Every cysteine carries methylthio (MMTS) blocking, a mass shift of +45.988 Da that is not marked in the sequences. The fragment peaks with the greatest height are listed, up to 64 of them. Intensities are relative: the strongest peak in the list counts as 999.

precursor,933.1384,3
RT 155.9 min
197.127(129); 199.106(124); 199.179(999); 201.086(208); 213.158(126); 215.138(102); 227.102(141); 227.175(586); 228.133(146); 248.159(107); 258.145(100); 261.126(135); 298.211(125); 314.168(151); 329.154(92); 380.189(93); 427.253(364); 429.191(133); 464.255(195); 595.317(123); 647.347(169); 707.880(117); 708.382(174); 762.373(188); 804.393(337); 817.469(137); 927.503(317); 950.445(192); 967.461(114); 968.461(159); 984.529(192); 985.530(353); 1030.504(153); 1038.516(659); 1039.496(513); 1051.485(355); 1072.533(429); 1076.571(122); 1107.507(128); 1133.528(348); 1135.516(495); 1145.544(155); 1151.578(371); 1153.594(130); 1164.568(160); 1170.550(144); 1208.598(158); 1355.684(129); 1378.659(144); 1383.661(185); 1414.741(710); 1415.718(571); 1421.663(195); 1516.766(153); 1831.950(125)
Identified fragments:
y2	248.159
y7	817.469
y12	1414.741
y12²⁺	707.880
b3	329.154
b7	804.393
b8	967.461
b9	1038.516
b10	1151.578
b12	1383.661
b8-NH3	950.445
b20-NH3²⁺	1145.544
y12²⁺+i	708.382
Candidates: {"RGDQSFLYALMTPELEEVNLKDTK": "fairly confident"}
Formula: C123H197N31O41S; Calculated monoisotopic mass: 2796.4004 Da; Precursor error: -2.5 ppm; Intensity explained: 25%; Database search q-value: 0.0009; Protein match: Uncharacterized oxidoreductase YNL181W (PBR1, P53878); Protein positions: 317-340; Organism: Saccharomyces cerevisiae; Observed mass: 2796.393 Da

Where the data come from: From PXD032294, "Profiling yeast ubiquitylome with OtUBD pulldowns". Source species: Saccharomyces cerevisiae. The peptides come from proteins digested with trypsin. The spectra were recorded on Q Exactive.